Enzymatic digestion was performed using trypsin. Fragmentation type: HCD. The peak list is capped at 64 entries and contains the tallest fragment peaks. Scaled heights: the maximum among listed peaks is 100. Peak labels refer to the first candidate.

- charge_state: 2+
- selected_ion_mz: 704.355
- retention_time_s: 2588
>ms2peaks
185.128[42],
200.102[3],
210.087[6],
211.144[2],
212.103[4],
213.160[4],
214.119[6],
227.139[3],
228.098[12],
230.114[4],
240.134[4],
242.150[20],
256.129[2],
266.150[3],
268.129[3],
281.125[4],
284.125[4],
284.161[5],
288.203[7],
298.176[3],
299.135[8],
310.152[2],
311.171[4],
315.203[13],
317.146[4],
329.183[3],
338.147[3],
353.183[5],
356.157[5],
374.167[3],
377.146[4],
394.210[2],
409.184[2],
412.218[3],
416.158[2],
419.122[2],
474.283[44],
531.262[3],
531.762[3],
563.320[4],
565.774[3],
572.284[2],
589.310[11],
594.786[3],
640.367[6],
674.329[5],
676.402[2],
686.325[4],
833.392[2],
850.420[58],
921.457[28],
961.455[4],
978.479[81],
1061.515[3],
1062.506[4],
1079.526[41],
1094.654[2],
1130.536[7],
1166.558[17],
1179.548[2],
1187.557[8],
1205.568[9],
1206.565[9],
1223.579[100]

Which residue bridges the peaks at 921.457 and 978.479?
The gap comes to 57.022. The residue that fits is glycine (G), residue mass 57.021.

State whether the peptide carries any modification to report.
No, none.

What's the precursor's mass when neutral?
Take the m/z, subtract 1.00728, multiply what remains by 2, and you get 1406.695 Da.

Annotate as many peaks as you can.
y2 +IR: 288.203
y3 +W: 474.283
y4 +D: 589.310
y6 +FN: 850.420
y7 +A: 921.457
y8 +G: 978.479
y9 +T: 1079.526
y10 +S: 1166.558
y11 +G: 1223.579
b2 +AI: 185.128
b3 +G: 242.150
b4 +S: 329.183
y4-NH3: 572.284
y5-NH3: 686.325
y6-NH3: 833.392
y8-NH3: 961.455
y9-H2O: 1061.515
y9-NH3: 1062.506
y9-H2O²⁺: 531.262
y11-H2O: 1205.568
y11-NH3: 1206.565
b4-H2O: 311.171
b5-H2O: 412.218
internal-TGA-H2O: 212.103
internal-TGA: 230.114
internal-STGA: 317.146
internal-FND: 377.146
internal-NDW: 416.158
y9-H2O²⁺+i: 531.762

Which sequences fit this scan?
* AIGSTGAFNDWIR - 99%

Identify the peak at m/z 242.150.
m/z 242.150 is labelled b3, which refers to the first 3 residues (AIG), charge 1+.

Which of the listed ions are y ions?
y2, y3, y4, y6, y7, y8, y9, y10 and y11.